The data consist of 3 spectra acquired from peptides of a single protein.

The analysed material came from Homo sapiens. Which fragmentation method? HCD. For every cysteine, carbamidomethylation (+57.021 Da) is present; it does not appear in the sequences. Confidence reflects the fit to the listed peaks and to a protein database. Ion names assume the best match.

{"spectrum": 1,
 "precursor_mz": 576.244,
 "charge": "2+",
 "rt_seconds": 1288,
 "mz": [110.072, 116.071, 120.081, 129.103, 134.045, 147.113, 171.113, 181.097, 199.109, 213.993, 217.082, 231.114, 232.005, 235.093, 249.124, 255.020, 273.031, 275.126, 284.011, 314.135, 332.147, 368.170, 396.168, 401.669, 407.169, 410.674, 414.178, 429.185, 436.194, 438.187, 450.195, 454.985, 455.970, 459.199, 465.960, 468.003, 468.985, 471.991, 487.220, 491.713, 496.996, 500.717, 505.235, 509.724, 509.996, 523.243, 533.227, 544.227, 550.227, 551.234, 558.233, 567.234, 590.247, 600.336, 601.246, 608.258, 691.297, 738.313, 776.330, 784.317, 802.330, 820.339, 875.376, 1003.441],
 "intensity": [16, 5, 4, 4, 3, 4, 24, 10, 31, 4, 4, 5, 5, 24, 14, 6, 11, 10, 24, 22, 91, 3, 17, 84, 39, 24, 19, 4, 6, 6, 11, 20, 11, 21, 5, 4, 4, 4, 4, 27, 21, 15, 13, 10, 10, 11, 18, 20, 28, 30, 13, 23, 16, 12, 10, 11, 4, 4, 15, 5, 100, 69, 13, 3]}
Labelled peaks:
802.33: b7-H2O
332.15: y3
401.67: b7-H2O²⁺
820.34: b7
407.17: int. HGPD
199.11: int. PT
551.23: b4
235.09: y2
410.67: b7²⁺
171.11: int. PT-CO
567.23: precursor-H2O²⁺
314.14: y3-H2O
459.20: b8²⁺
544.23: y5
414.18: b3
533.23: b4-H2O
396.17: b3-H2O
110.07: imm(H)
590.25: b5-H2O
500.72: b9-H2O²⁺
249.12: a2
523.24: a4
608.26: b5
450.20: b8-H2O²⁺
509.72: b9²⁺
181.10: int. PT-H2O
275.13: int. HH
601.25: y6
438.19: y8²⁺
429.19: y8-H2O²⁺
738.31: y7
217.08: y2-H2O
120.08: imm(F)
134.05: y1
Top hit: EFHHGPDPTD
Confidence: very high
Not ruled out: none found

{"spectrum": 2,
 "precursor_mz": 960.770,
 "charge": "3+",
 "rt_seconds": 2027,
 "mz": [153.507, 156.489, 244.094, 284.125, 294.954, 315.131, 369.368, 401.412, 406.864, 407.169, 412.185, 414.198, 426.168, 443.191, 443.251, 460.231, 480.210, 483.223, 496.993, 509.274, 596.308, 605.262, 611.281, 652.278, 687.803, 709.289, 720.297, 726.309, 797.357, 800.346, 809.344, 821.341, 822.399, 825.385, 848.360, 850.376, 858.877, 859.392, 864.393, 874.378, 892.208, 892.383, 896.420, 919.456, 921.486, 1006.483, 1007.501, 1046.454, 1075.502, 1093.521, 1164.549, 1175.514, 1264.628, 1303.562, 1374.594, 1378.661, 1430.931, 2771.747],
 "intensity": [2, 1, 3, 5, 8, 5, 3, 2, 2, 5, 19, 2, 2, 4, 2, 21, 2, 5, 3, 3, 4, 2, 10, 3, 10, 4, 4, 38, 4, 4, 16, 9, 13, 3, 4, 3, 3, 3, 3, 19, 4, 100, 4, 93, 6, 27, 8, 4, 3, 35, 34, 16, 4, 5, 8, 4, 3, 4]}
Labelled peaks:
892.38: b9
919.46: y8
1093.52: y10
1164.55: y11
1006.48: y9
460.23: y8²⁺
412.19: int. PGEQ
874.38: b9-H2O
1175.51: b12
809.34: b16²⁺
822.40: y7
687.80: b14²⁺
611.28: int. PGEQAQ
821.34: b8
1374.59: b14
315.13: int. GEQ
284.13: int. PGE
1303.56: b13
407.17: b4
483.22: int. PGEQA
596.31: y5
443.19: int. QAQD
720.30: b7
800.35: b16-H2O²⁺
1378.66: y13
1046.45: b11
858.88: b17²⁺
244.09: int. QD
864.39: a9
1075.50: y10-H2O
850.38: b17-NH3²⁺
652.28: b13²⁺
509.27: y4
605.26: b6
414.20: int. AQDV
Top hit: HGPDPTDTAPGEQAQDVASSPPESSFQK
Confidence: very high
Not ruled out: none found

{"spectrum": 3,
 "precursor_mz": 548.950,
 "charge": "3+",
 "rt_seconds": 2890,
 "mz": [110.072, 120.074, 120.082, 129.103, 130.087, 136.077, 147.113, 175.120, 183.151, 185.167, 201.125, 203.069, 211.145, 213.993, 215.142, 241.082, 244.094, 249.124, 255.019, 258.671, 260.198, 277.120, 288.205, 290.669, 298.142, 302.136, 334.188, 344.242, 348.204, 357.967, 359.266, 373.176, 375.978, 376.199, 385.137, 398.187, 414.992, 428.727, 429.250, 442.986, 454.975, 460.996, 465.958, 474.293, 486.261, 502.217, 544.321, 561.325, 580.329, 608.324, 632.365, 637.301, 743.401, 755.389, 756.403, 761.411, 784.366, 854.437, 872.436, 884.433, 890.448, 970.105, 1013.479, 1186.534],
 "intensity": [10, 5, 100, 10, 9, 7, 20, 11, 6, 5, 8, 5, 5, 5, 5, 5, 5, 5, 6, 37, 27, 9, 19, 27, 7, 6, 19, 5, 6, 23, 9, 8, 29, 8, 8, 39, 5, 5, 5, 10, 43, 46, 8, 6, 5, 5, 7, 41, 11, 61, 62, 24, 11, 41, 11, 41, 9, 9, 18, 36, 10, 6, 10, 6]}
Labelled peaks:
120.08: imm(F)
632.37: y6
608.32: b5
755.39: b6
761.41: y7
561.33: y5
398.19: b3
884.43: b7
260.20: y2
147.11: y1
334.19: b3-CH4SO
872.44: y8-H2O
580.33: a5
743.40: y7-H2O
890.45: y8
129.10: y1-H2O
110.07: imm(H)
1013.48: b8
130.09: y1-NH3
359.27: y3
277.12: int. FE
373.18: int. ASDV
544.32: b5-CH4SO
348.20: int. LHP
474.29: y4
183.15: int. PI-CO
302.14: int. SDV
249.12: int. FE-CO
211.15: int. PI
Top hit: M(ox)LHPIFEEASDVIK
Confidence: very high
Not ruled out: none found

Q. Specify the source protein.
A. Endoplasmic reticulum resident protein 44 (ERP44, Q9BS26).

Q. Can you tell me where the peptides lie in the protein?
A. MLHPIFEEASDVIK (63-76), EFHHGPDPTD (359-368), HGPDPTDTAPGEQAQDVASSPPESSFQK (362-389).

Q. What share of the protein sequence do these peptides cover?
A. Coverage by residue: 45 of 406 (11%).